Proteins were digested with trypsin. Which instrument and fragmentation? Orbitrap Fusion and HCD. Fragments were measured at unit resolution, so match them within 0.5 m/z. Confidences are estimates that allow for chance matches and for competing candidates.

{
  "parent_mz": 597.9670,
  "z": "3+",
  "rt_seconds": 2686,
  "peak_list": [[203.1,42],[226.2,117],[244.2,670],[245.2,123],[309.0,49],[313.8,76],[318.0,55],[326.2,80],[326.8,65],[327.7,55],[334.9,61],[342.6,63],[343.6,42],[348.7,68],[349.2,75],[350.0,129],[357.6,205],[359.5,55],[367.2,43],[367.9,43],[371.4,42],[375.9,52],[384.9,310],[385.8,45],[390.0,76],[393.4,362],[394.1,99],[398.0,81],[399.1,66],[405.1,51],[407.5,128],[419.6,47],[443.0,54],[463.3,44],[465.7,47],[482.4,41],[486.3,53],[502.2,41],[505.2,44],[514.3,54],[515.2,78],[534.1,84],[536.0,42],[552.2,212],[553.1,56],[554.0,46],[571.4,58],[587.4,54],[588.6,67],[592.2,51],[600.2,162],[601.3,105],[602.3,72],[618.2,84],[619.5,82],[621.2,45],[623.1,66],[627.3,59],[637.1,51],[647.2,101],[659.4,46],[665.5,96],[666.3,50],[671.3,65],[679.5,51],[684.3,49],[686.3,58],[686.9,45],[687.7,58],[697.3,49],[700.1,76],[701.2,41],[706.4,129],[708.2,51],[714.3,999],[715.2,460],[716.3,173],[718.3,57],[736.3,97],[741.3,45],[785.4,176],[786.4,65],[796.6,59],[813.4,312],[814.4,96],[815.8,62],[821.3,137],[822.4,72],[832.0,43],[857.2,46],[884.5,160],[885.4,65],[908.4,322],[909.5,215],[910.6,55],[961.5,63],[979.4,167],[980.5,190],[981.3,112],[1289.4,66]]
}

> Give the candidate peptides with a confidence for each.
* SLRQDNVASDSDFIPK (99%)

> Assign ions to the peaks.
b(6) 714.3; y(2) 244.2; b(6) isotope 715.2; y(8) 908.4; b(7) 813.4; y(8) isotope 909.5; b(6)++ 357.6; a(7) 785.4; y(9) 979.4; b(5) 600.2; b(8) 884.5; y(7) 821.3; y(6) 706.4; b(7)++ 407.5; b(7) isotope 814.4; y(5) 619.5; y(7) isotope 822.4; b(8) isotope 885.4; y(9)-H2O 961.5; b(11)++ 587.4; b(6)-NH3 697.3

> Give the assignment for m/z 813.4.
The ion b(7) accounts for m/z 813.4: the first 7 residues (SLRQDNV), charge 1+.

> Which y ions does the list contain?
y2, y5, y6, y7, y8 and y9.

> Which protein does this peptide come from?
ATP-dependent zinc metalloprotease FTSH 11, chloroplastic/mitochondrial (FTSH11, Q9FGM0), residues 61 to 76; number of other genes with the same peptide: 2.

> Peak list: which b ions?
b5, b6, b7, b8 and b11.